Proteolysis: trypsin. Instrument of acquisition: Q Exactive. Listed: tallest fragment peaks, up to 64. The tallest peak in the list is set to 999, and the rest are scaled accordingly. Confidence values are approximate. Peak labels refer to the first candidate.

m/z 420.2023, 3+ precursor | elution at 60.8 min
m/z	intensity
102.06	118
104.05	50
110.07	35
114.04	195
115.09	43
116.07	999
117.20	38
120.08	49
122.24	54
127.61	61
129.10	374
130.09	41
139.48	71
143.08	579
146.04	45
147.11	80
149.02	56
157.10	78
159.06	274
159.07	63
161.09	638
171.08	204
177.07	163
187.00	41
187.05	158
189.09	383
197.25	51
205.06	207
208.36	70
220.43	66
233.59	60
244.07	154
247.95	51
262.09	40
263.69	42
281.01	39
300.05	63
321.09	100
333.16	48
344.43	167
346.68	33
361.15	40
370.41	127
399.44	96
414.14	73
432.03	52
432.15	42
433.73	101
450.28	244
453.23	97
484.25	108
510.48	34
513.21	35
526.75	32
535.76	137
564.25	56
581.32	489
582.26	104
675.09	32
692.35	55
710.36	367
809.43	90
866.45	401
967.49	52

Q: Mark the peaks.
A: 147.11 is y1 +K | 450.28 is y3 +FR | 581.32 is y4 +M | 710.36 is y5 +E | 809.43 is y6 +V | 866.45 is y7 +G | 433.73 is y7^2+ | 967.49 is y8 +T | 484.25 is y8^2+ | 535.76 is y9^2+ +C | 189.09 is b2 +ST | 129.10 is y1-H2O | 130.09 is y1-NH3 | 692.35 is y5-H2O | 346.68 is y5-H2O^2+ | 526.75 is y9-H2O^2+ | 171.08 is b2-H2O | 432.15 is b5-H2O | 161.09 is a2 | 157.10 is internal GV | 159.07 is internal TG | 177.07 is internal TC-CO | 187.05 is internal TC-H2O | 205.06 is internal TC | 244.07 is internal CTG-H2O | 262.09 is internal CTG | 361.15 is internal CTGV | 102.06 is immonium E | 104.05 is immonium M | 120.08 is immonium F

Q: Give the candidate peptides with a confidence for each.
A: STCTGVEMFRK [confident]

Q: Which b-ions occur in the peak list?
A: b2.

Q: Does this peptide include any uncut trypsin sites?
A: No cut occurred after R10, so the count is 1.

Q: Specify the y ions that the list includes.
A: y1, y3, y4, y5, y6, y7, y8 and y9.

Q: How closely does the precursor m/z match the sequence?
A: We calculate m/z 420.2021, so the error is +0.4 ppm.